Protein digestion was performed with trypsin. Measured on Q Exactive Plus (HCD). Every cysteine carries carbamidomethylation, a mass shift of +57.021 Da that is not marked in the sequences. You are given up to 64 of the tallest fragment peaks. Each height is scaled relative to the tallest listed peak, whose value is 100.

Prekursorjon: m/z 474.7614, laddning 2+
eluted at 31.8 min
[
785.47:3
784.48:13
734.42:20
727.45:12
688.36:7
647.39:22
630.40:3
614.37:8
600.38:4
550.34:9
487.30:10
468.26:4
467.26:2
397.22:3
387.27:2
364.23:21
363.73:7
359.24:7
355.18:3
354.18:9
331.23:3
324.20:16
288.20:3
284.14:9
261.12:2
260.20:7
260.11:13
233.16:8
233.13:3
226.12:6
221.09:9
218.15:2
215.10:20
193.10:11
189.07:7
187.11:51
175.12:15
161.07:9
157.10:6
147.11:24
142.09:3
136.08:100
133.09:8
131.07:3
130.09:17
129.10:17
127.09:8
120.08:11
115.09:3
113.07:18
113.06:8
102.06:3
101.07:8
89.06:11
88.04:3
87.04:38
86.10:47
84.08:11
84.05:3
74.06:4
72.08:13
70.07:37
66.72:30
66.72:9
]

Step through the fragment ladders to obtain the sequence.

The precursor appears at m/z 474.7614 with charge 2+; its neutral mass is 947.508 Da.

y series, reading in from the C-terminus, initial value water plus a proton (19.018):
y1 175.12: +156.10 = R
y2 288.20: +113.08 = L/I
y3 387.27: +99.07 = V
y4 550.34: +163.07 = Y
y5 647.39: +97.05 = P
y6 734.42: +87.03 = S
Last y ion to MH+: 214.10 = possibly D + V

Result: <gap 214.10>SPYVLR, incomplete where a mass is shown. Each L may be isoleucine.

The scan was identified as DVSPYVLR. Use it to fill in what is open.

214.10 Da is DV, whose residues add up to 214.095.
Calculated mass 947.508 Da; observed 947.508 Da.

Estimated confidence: 0.99
Fragment matches:
70.07: imm(P)
72.08: imm(V)
86.10: imm(L/I)
88.04: a1
136.08: imm(Y)
175.12: y1
187.11: a2
215.10: b2
233.13: int. PY-CO
261.12: int. PY
288.20: y2
324.20: y5^2
387.27: y3
550.34: y4
647.39: y5
734.42: y6